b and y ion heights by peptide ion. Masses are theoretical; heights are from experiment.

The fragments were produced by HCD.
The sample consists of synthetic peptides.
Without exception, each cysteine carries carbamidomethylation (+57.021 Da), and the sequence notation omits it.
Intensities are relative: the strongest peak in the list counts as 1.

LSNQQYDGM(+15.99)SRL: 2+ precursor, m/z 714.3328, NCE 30
{201.123, 0.14} b2
{288.203, 0.06} y2
{315.166, 0.07} b3
{375.235, 0.19} y3
{443.225, 0.23} b4
{522.270, 0.06} y4
{557.253, 0.06} y9 2+
{571.283, 0.13} b5
{579.292, 0.47} y5
{614.275, 0.08} y10 2+
{648.786, 0.05} b11 2+
{657.791, 0.05} y11 2+
{694.319, 0.59} y6
{849.374, 0.04} b7
{857.382, 1.00} y7
{985.441, 0.67} y8
{1113.499, 0.17} y9
{1227.542, 0.08} y10
{1314.574, 0.07} y11

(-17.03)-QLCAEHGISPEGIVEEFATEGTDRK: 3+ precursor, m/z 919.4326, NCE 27
{147.113, 0.22} y1
{303.214, 0.39} y2
{385.154, 0.22} b3
{403.704, 0.16} y7 2+
{418.241, 0.07} y3
{439.222, 0.16} y8 2+
{456.191, 0.16} b4
{512.757, 0.27} y9 2+
{576.310, 0.57} y5
{631.777, 0.23} b12 2+
{641.799, 0.33} y11 2+
{688.319, 0.47} b13 2+
{691.333, 0.36} y12 2+
{705.353, 0.41} y6
{722.293, 0.31} b6
{737.853, 0.22} b14 2+
{776.386, 0.18} y14 2+
{779.314, 0.19} b7
{802.375, 0.16} b15 2+
{806.400, 1.00} y7
{877.437, 0.97} y8
{889.434, 0.38} y16 2+
{892.398, 0.91} b8
{932.950, 0.42} y17 2+
{979.430, 0.82} b9
{989.492, 0.14} y18 2+
{1018.003, 0.46} y19 2+
{1024.506, 0.75} y9
{1086.532, 0.32} y20 2+
{1153.548, 0.52} y10
{1205.526, 0.24} b11
{1262.547, 0.72} b12
{1282.591, 0.49} y11
{1375.631, 0.55} b13
{1381.659, 0.29} y12
{1474.699, 0.26} b14

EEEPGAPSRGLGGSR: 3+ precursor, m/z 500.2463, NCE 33
{175.119, 0.02} y1
{259.092, 0.07} b2
{376.194, 0.02} y4
{395.220, 0.01} y8 2+
{443.746, 0.47} y9 2+
{479.265, 0.07} y10 2+
{507.776, 0.33} y11 2+
{546.299, 0.02} y6
{556.302, 1.00} y12 2+
{620.823, 0.12} y13 2+
{685.345, 0.02} y14 2+

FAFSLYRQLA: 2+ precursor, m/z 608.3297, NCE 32
{203.139, 0.05} y2
{219.113, 0.61} b2
{366.181, 0.04} b3
{487.299, 0.14} y4
{650.362, 0.70} y5
{763.446, 0.45} y6
{850.478, 1.00} y7
{885.462, 0.09} b7
{997.547, 0.83} y8
{1013.520, 0.11} b8
{1068.584, 0.21} y9

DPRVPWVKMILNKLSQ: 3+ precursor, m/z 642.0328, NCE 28
{147.076, 1.00} y1
{234.108, 0.80} y2
{537.821, 0.60} y9 2+
{589.330, 0.60} y5
{611.842, 0.20} b10 2+
{702.414, 1.00} y6
{751.389, 0.20} b6
{815.499, 0.80} y7
{850.457, 0.40} b7
{946.539, 0.80} y8

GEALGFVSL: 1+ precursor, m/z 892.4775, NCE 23
{219.134, 0.02} y2
{258.108, 0.04} b3
{318.202, 0.02} y3
{371.193, 0.05} b4
{428.214, 0.04} b5
{465.271, 0.06} y4
{522.292, 0.09} y5
{575.282, 0.47} b6
{635.376, 0.13} y6
{674.351, 1.00} b7
{706.413, 0.08} y7
{761.383, 0.30} b8

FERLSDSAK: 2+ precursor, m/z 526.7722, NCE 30
{147.113, 0.72} y1
{218.150, 0.21} y2
{277.118, 0.06} b2
{305.182, 0.71} y3
{374.685, 0.02} b6 2+
{388.717, 0.17} y7 2+
{418.201, 0.05} b7 2+
{420.209, 0.03} y4
{433.219, 0.07} b3
{453.238, 0.03} y8 2+
{507.241, 0.05} y5
{546.303, 0.03} b4
{620.325, 0.06} y6
{633.336, 0.05} b5
{748.362, 1.00} b6
{776.426, 0.03} y7
{835.394, 0.35} b7
{905.469, 0.02} y8
{906.432, 0.70} b8

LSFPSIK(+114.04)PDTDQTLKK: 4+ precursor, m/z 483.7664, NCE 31
{147.113, 0.17} y1
{201.123, 0.24} b2
{245.173, 0.01} y4 2+
{275.208, 0.10} y2
{309.203, 0.05} y5 2+
{348.192, 0.03} b3
{349.189, 0.09} y9 3+
{366.716, 0.02} y6 2+
{388.292, 0.04} y3
{417.240, 0.12} y7 2+
{429.902, 0.05} y10 3+
{445.245, 0.02} b4
{474.753, 0.11} y8 2+
{489.340, 0.09} y4
{523.280, 1.00} y9 2+
{528.958, 0.89} y13 3+
{532.277, 0.03} b5
{577.981, 0.07} y14 3+
{617.398, 0.09} y5
{644.349, 0.26} y10 2+
{645.361, 0.09} b6
{700.891, 0.05} y11 2+
{732.425, 0.09} y6
{744.407, 0.12} y12 2+
{792.933, 0.49} y13 2+
{833.473, 0.12} y7
{948.500, 0.12} y8
{1045.552, 0.26} y9
{1287.690, 0.02} y10